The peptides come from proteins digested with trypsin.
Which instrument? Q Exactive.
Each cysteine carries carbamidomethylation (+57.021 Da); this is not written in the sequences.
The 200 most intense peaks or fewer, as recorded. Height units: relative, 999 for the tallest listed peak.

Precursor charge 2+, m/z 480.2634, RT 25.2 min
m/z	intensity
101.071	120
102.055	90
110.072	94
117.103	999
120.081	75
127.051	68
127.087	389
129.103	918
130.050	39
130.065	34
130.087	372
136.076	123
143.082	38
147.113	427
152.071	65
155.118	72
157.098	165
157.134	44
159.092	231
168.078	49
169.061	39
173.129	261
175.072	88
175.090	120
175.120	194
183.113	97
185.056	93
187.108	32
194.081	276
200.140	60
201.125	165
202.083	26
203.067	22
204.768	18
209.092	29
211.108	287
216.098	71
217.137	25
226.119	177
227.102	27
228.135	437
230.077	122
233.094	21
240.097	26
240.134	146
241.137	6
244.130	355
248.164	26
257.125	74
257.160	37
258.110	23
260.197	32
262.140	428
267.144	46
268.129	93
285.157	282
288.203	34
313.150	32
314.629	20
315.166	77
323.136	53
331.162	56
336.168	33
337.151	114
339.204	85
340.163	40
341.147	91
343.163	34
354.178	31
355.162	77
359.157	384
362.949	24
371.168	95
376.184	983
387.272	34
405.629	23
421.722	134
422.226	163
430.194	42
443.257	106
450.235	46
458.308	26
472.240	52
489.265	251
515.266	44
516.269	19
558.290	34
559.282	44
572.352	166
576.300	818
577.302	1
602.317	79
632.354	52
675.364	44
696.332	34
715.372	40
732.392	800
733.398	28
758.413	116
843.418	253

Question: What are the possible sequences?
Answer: VQGVSINDK (99%)

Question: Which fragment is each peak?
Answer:
Imm-Q 101.071
y1-H2O 129.103
y1-NH3 130.087
y1 147.113
internal GV 157.098
internal SI-CO 173.129
internal SI-H2O 183.113
internal VS 187.108
a2 200.140
internal SI 201.125
internal ND-CO 202.083
b2-NH3 211.108
b2 228.135
internal ND 230.077
y2-H2O 244.130
a3 257.160
y2 262.140
b3-H2O 267.144
b3-NH3 268.129
b3 285.157
internal SIN 315.166
internal IND 343.163
y3-NH3 359.157
y3 376.184
y8-H2O^2+ 421.722
internal SIND 430.194
y4-NH3 472.240
y4 489.265
y5-H2O 558.290
y5 576.300
y5 M+1 577.302
y6 675.364
y7 732.392
y7 M+1 733.398
y8-NH3 843.418
Apparently also in the isolation window: DSGENAVIR (2+, m/z 480.74): y1 175.120, b2 203.067, y2 288.203, y3 387.272, y4 458.308, y5 572.352, y7 758.413